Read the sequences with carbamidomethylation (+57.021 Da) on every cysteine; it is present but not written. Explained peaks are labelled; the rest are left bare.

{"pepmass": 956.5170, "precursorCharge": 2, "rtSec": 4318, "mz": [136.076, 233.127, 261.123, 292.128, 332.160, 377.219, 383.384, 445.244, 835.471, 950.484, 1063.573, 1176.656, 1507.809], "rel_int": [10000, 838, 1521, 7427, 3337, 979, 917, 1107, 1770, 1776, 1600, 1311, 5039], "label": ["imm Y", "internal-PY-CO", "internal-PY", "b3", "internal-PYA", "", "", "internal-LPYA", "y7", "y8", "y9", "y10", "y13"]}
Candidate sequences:
1) AGYLPYAIIDGYQQLVK: 90%
Modified residues: none
Molecular formula: C91H138N20O25
Share of listed intensity explained: 95%
Bond coverage: 6 of 16
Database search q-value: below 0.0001
Source protein: Zinc dependent phospholipase C/S1-P1 nuclease-family protein (CCNA_01183, A0A0H3C6P5)
Position in protein: 126-142
Neutral mass: 1911.019 Da
Residues whose order the peaks leave open: A1-Y3, P5-A7, G11-K17

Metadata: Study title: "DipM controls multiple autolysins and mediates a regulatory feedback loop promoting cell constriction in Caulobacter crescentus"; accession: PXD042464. This one is from Caulobacter vibrioides. The proteins underwent trypsin digestion. Instrument used: Q Exactive Plus. Fragmentation used: HCD.